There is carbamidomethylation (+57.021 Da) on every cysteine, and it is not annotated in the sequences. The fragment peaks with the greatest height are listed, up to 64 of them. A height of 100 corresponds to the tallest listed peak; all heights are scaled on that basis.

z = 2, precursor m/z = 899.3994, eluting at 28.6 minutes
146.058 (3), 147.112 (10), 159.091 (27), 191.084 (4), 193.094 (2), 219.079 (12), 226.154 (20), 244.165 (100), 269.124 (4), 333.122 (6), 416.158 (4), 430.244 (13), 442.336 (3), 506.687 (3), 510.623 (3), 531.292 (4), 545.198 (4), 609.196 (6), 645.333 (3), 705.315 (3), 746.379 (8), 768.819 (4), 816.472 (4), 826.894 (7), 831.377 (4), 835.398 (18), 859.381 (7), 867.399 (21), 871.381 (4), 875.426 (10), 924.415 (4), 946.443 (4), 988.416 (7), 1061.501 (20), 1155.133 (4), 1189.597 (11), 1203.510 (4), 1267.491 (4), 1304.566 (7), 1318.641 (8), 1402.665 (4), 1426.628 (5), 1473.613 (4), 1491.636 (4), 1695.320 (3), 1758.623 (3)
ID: M[Oxidation]ANM[Oxidation]EKWETNTWPK
ID confidence: firm
Molecular formula: C78H116N20O25S2; Theoretical neutral mass: 1796.7862 Da; Error: -1.1 ppm; Share of listed intensity explained: 75%; Cleavages seen: 12 of 13; Protein: Nickel-dependent hydrogenase, large subunit (Fjoh_3907, A5FD05); Residues: 460-473; Observed mass: 1796.784 Da
Peak assignments:
146.058 3 unassigned
147.112 10 y1
159.091 27 immonium W
191.084 4 a2
193.094 2 unassigned
219.079 12 b2
226.154 20 y2-H2O
244.165 100 y2
269.124 4 b3-CH4SO
333.122 6 b3
416.158 4 b4-CH4SO
430.244 13 y3
442.336 3 unassigned
506.687 3 unassigned
510.623 3 unassigned
531.292 4 y4
545.198 4 b5-CH4SO
609.196 6 b5
645.333 3 y5
705.315 3 unassigned
746.379 8 y6
768.819 4 b12-H2O++
816.472 4 unassigned
826.894 7 unassigned
831.377 4 unassigned
835.398 18 unassigned
859.381 7 unassigned
867.399 21 p-CH4SO++
871.381 4 unassigned
875.426 10 y7
924.415 4 unassigned
946.443 4 unassigned
988.416 7 b8-CH4SO
1061.501 20 y8
1155.133 4 unassigned
1189.597 11 y9
1203.510 4 b10-CH4SO
1267.491 4 b10
1304.566 7 unassigned
1318.641 8 y10
1402.665 4 unassigned
1426.628 5 unassigned
1473.613 4 unassigned
1491.636 4 unassigned
1695.320 3 unassigned
1758.623 3 unassigned

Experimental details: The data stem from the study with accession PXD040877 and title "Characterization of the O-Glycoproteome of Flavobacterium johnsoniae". The sample was taken from Flavobacterium johnsoniae UW101. Sample details: strain: UW101; extract: SDS-PAGE gel bands, trypsin digest. The proteins were cleaved with trypsin. Measurements were performed with Orbitrap Fusion Lumos as the instrument.